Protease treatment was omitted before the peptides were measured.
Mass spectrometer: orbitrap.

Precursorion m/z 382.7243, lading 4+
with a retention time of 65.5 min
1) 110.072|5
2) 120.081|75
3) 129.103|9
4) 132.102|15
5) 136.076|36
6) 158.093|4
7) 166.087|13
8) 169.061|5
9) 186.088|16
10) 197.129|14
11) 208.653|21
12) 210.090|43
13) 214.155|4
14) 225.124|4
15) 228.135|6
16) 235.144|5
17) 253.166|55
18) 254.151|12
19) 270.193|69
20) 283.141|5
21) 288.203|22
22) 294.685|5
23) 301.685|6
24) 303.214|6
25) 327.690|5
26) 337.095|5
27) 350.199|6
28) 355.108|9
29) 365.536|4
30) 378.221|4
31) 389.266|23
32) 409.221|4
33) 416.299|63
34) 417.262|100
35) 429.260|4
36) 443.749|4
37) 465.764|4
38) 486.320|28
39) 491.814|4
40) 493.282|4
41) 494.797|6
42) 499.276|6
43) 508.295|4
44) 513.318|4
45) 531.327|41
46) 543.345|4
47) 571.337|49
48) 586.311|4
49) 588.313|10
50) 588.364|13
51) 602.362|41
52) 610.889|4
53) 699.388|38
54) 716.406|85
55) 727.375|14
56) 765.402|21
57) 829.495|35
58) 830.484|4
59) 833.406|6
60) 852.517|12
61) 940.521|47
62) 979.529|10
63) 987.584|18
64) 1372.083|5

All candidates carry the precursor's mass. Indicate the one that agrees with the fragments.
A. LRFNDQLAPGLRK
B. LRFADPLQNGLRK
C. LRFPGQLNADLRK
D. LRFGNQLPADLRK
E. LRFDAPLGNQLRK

Option C, LRFPGQLNADLRK.

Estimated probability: 99%
Peak assignments:
120.081 → imm. F
129.103 → y1-H2O+
158.093 → internal GQ-CO
186.088 → internal GQ
208.653 → y3++
228.135 → internal LN
253.166 → b2-NH3+
270.193 → b2+
283.141 → internal PGQ
301.685 → y5++
303.214 → y2+
350.199 → b6++
378.221 → precursor-H2O++++
389.266 → a3+
416.299 → y3+
417.262 → b3+
513.318 → y4-H2O+
531.327 → y4+
543.345 → a5+
571.337 → b5+
602.362 → y5+
699.388 → b6+
716.406 → y6+
829.495 → y7+
940.521 → y8-NH3+